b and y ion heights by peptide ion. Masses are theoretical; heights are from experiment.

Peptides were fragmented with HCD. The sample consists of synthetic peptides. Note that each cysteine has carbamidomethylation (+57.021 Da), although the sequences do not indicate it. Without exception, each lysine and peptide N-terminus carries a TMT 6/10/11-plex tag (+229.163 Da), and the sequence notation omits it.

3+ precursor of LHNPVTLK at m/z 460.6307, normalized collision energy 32
#1 240.660   100 = b2++
#2 297.682   999 = b3++
#3 343.254   80 = b1
#4 346.208   350 = b4++
#5 376.276   749 = y1
#6 393.768   40 = y5++
#7 395.742   50 = b5++
#8 480.313   280 = b2
#9 489.360   260 = y2
#10 590.407   939 = y3
#11 594.356   490 = b3
#12 689.476   80 = y4
#13 786.529   80 = y5

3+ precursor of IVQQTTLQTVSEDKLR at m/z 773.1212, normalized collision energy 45
#1 175.119   430 = y1
#2 288.203   80 = y2
#3 323.234   190 = y3++
#4 343.254   999 = b1
#5 380.748   50 = y4++
#6 442.323   889 = b2
#7 488.785   20 = y6++
#8 538.319   20 = y7++
#9 570.381   809 = b3
#10 588.843   20 = y8++
#11 645.461   400 = y3
#12 698.440   380 = b4
#13 709.414   10 = y10++
#14 760.488   120 = y4
#15 799.488   220 = b5
#16 889.530   60 = y5
#17 900.535   190 = b6
#18 976.562   230 = y6
#19 1013.619   60 = b7
#20 1015.580   30 = b14++
#21 1075.631   130 = y7
#22 1141.678   40 = b8
#23 1176.679   190 = y8
#24 1242.725   10 = b9
#25 1304.737   90 = y9
#26 1417.821   60 = y10
#27 1518.869   40 = y11
#28 1619.917   20 = y12

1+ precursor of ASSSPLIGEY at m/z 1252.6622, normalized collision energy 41
#1 182.081   40 = y1
#2 301.207   539 = b1
#3 388.239   629 = b2
#4 475.271   789 = b3
#5 562.303   999 = b4
#6 659.356   80 = b5
#7 772.440   230 = b6
#8 885.524   20 = b7
#9 942.546   10 = b8

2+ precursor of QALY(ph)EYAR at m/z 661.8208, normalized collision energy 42
#1 175.119   999 = y1
#2 246.156   260 = y2
#3 358.229   599 = b1
#4 409.219   370 = y3
#5 429.266   509 = b2
#6 538.262   60 = y4
#7 542.350   639 = b3
#8 781.292   60 = y5
#9 785.380   250 = b4
#10 894.376   70 = y6
#11 914.422   330 = b5
#12 965.413   170 = y7
#13 1077.486   80 = b6

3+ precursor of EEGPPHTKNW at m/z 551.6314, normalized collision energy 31
#1 359.213   40 = b1
#2 438.724   190 = b6++
#3 457.756   20 = y5++
#4 488.255   120 = b2
#5 489.248   140 = b7++
#6 506.282   20 = y6++
#7 545.277   999 = b3
#8 554.809   60 = y7++
#9 583.319   70 = y8++
#10 642.330   100 = b4
#11 647.841   40 = y9++
#12 667.877   40 = b8++
#13 676.398   210 = y3
#14 724.899   20 = b9++
#15 739.382   60 = b5
#16 777.446   450 = y4
#17 876.441   20 = b6
#18 914.505   150 = y5
#19 1011.557   120 = y6

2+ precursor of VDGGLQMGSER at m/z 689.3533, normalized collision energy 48
#1 175.119   999 = y1
#2 304.162   110 = y2
#3 329.239   270 = b1
#4 391.194   50 = y3
#5 444.266   460 = b2
#6 448.215   130 = y4
#7 501.287   170 = b3
#8 558.308   979 = b4
#9 579.255   90 = y5
#10 671.393   330 = b5
#11 707.314   30 = y6
#12 799.451   210 = b6
#13 820.398   10 = y7
#14 877.420   20 = y8
#15 930.492   20 = b7
#16 934.441   290 = y9
#17 987.513   20 = b8
#18 1049.468   40 = y10

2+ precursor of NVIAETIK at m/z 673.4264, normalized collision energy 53
#1 344.213   999 = b1
#2 376.276   160 = y1
#3 443.282   340 = b2
#4 489.360   30 = y2
#5 556.366   130 = b3
#6 590.407   20 = y3
#7 627.403   60 = b4
#8 756.445   40 = b5

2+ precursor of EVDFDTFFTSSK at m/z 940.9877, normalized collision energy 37
#1 359.213   679 = b1
#2 376.276   310 = y1
#3 458.281   270 = b2
#4 463.308   270 = y2
#5 550.340   340 = y3
#6 573.308   999 = b3
#7 651.387   340 = y4
#8 720.377   130 = b4
#9 798.456   300 = y5
#10 835.404   759 = b5
#11 936.451   250 = b6
#12 945.524   190 = y6
#13 1046.572   350 = y7
#14 1083.520   240 = b7
#15 1161.599   120 = y8
#16 1230.588   150 = b8
#17 1308.667   230 = y9
#18 1331.636   60 = b9
#19 1418.668   20 = b10
#20 1423.694   110 = y10
#21 1505.700   20 = b11
#22 1522.763   90 = y11

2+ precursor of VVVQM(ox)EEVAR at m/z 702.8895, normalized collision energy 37
#1 175.119   679 = y1
#2 246.156   90 = y2
#3 329.239   999 = b1
#4 345.224   340 = y3
#5 428.307   749 = b2
#6 474.267   340 = y4
#7 527.375   609 = b3
#8 603.310   160 = y5
#9 655.434   549 = b4
#10 750.345   30 = y6
#11 802.469   50 = b5
#12 878.404   30 = y7
#13 931.512   50 = b6
#14 977.472   50 = y8
#15 1060.555   110 = b7
#16 1076.541   90 = y9
#17 1159.623   40 = b8

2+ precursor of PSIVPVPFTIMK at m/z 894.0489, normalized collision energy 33
#1 376.276   200 = y1
#2 483.288   20 = y6++
#3 507.316   160 = y2
#4 527.339   559 = b3
#5 620.400   80 = y3
#6 626.407   999 = b4
#7 630.883   20 = y9++
#8 721.448   70 = y4
#9 723.460   40 = b5
#10 822.529   260 = b6
#11 965.569   430 = y6
#12 1064.638   30 = y7
#13 1066.650   20 = b8
#14 1161.690   659 = y8
#15 1167.698   20 = b9
#16 1260.759   120 = y9
#17 1280.782   10 = b10
#18 1373.843   20 = y10
#19 1411.822   20 = b11
#20 1460.875   20 = y11

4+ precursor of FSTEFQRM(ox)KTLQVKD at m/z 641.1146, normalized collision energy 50
#1 134.045   30 = y1
#2 377.239   539 = b1
#3 464.271   490 = b2
#4 491.303   669 = y2
#5 563.298   110 = b7++
#6 565.318   490 = b3
#7 590.371   300 = y3
#8 645.413   50 = y7++
#9 666.380   380 = y12+++
#10 694.361   999 = b4
#11 718.430   170 = y4
#12 831.514   170 = y5
#13 841.429   310 = b5
#14 932.561   70 = y6
#15 969.488   230 = b6
#16 986.540   140 = b12++
#17 1125.589   60 = b7

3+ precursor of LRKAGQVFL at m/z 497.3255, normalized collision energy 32
#1 132.102   228 = y1
#2 250.181   14 = b2++
#3 279.170   414 = y2
#4 428.810   29 = b3++
#5 464.329   29 = b4++
#6 492.840   114 = b5++
#7 556.869   656 = b6++
#8 574.361   29 = y8++
#9 606.403   999 = b7++
#10 679.937   371 = b8++

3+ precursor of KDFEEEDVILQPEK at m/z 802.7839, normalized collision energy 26
#1 301.689   120 = y3++
#2 351.731   70 = b2++
#3 365.718   20 = y4++
#4 376.276   100 = y1
#5 489.787   30 = b4++
#6 505.318   50 = y2
#7 554.308   40 = b5++
#8 602.371   999 = y3
#9 618.829   60 = b6++
#10 676.343   609 = b7++
#11 702.455   10 = b2
#12 725.877   779 = b8++
#13 730.430   220 = y4
#14 782.419   889 = b9++
#15 838.961   480 = b10++
#16 843.514   230 = y5
#17 902.990   460 = b11++
#18 956.598   70 = y6
#19 1055.666   30 = y7
#20 1351.678   30 = b7
#21 1450.747   40 = b8
#22 1563.831   40 = b9
#23 1676.915   20 = b10
#24 1804.973   10 = b11